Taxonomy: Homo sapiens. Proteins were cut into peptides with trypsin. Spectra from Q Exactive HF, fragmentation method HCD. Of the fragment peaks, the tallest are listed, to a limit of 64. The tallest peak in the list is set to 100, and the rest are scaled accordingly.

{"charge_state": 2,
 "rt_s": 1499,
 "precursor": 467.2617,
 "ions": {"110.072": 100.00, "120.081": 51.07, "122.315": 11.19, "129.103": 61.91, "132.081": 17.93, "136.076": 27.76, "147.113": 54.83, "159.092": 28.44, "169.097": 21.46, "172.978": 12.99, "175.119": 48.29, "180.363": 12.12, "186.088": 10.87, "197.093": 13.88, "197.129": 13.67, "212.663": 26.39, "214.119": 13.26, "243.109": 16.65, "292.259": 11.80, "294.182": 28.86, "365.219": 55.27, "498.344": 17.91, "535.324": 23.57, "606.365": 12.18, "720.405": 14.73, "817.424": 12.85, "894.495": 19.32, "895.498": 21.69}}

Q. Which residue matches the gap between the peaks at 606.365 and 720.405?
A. The observed gap, 114.040, agrees with the residue mass of asparagine (N), 114.043.

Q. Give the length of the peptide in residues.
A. Peptide length = 9 residues.

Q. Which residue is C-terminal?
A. Lysine (K).

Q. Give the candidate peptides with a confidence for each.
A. VNNAGIAFK (99%)

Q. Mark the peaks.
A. 147.113 [y1 +K]; 294.182 [y2 +F]; 365.219 [y3 +A]; 535.324 [y5 +GI]; 606.365 [y6 +A]; 720.405 [y7 +N]; 214.119 [b2 +VN]; 129.103 [y1-H2O]; 817.424 [y8-NH3]; 197.093 [b2-NH3]; 243.109 [internal NAG]; 120.081 [Imm-F]

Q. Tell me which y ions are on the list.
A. y1, y2, y3, y5, y6 and y7.

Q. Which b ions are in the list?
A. b2.